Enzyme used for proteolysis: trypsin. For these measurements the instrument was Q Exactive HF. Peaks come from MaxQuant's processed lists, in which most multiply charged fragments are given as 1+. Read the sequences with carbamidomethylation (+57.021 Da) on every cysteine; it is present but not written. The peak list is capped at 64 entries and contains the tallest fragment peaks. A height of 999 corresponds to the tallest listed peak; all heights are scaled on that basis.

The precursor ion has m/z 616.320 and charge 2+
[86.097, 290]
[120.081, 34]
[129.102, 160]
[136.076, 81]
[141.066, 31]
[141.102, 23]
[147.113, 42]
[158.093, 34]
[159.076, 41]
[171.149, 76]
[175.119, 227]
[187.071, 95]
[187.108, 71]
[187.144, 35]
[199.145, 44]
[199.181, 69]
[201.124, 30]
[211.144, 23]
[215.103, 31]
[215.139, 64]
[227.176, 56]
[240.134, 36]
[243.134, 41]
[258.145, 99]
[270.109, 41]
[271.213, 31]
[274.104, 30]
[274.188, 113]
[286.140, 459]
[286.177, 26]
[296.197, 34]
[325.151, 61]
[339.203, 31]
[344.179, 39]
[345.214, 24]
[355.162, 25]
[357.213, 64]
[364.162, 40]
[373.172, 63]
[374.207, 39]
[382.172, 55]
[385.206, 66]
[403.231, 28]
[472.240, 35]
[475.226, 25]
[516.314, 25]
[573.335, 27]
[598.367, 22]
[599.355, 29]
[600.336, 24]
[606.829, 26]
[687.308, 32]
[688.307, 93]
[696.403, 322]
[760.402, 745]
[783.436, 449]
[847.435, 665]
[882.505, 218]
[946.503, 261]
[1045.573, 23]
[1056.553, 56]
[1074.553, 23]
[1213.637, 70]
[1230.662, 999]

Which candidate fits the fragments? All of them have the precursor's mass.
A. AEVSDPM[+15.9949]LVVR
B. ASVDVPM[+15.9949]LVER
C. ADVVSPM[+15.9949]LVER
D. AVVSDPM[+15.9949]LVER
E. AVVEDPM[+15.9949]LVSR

The peptide is ADVVSPM[+15.9949]LVER (C).

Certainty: 95%
Not ruled out: ADVVSP[+15.9949]MLVER - 5%
Identified fragments for the first candidate: {"86.097": "Imm-L/I", "158.093": "y1-NH3", "159.076": "a2", "171.149": "int VV-CO", "175.119": "y1", "187.071": "b2", "187.108": "int VS", "199.145": "int VV", "215.103": "int DV", "258.145": "a3", "286.140": "b3", "286.177": "int VVS", "357.213": "a4", "385.206": "b4", "403.231": "y3", "472.240": "b5", "516.314": "y4", "599.355": "y5-CH4SO", "696.403": "y6-CH4SO", "760.402": "y6", "783.436": "y7-CH4SO", "847.435": "y7", "882.505": "y8-CH4SO", "946.503": "y8", "1045.573": "y9"}